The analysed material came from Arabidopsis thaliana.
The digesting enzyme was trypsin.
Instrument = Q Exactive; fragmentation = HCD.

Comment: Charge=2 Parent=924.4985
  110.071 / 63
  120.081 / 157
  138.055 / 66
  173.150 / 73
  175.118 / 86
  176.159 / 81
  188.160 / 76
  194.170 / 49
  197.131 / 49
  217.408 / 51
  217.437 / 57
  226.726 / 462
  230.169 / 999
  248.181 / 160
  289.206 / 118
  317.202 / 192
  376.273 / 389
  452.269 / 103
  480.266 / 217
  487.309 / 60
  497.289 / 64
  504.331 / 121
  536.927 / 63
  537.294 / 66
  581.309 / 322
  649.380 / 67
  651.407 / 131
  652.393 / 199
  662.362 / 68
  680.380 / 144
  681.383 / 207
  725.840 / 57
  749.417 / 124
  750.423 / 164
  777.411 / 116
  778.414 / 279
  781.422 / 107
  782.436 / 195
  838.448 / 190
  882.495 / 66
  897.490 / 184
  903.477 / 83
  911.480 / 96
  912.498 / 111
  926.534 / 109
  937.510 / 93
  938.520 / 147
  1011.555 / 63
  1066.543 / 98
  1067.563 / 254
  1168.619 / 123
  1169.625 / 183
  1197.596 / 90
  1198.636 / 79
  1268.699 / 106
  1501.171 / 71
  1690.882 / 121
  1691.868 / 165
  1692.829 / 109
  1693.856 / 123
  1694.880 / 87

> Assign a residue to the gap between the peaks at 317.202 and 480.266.
The distance between the peaks is 163.064, which fits the residue mass of tyrosine (Y), 163.063.

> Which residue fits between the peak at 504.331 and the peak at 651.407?
It works out to 147.076, which fits phenylalanine (F) (residue mass 147.068).

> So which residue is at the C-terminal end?
Lysine (K).

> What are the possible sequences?
[TMT6plex]-SYTVTGVEMFQK[TMT6plex], 99%

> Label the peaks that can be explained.
376.273: y1, 504.331: y2, 651.407: y3, 782.436: y4, 911.480: y5, 1067.563: y7, 1168.619: y8, 317.202: b1, 480.266: b2, 581.309: b3, 680.380: b4, 781.422: b5, 838.448: b6, 937.510: b7, 1066.543: b8, 1197.596: b9, 487.309: y2-NH3, 662.362: b4-H2O, 289.206: a1, 452.269: a2, 120.081: imm(F), 230.169: cleaved tag, 912.498: y5 M+1